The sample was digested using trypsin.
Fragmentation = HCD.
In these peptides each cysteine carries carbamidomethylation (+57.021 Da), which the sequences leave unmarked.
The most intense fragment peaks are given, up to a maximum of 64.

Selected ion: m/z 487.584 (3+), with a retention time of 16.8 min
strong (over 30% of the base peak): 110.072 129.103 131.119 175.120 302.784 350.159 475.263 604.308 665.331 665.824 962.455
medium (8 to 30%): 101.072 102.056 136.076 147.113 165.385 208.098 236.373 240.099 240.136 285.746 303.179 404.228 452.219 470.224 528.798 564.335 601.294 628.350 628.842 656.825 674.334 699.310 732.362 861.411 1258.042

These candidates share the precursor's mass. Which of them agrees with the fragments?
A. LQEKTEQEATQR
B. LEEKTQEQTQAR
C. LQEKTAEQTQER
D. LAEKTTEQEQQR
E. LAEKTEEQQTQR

Final answer: A, LQEKTEQEATQR. Per candidate, the matched b and y ions number 9 for A, 4 for B, 4 for C, 3 for D and 4 for E.

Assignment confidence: 99%
Fragment matches: imm(Q) (101.072), imm(E) (102.056), y1+ (175.120), y2+ (303.179), y3+ (404.228), y4+ (475.263), y10-H2O++ (601.294), y5+ (604.308), y11-H2O++ (665.331), y11-NH3++ (665.824), y11++ (674.334), y6+ (732.362), y7+ (861.411), y8+ (962.455)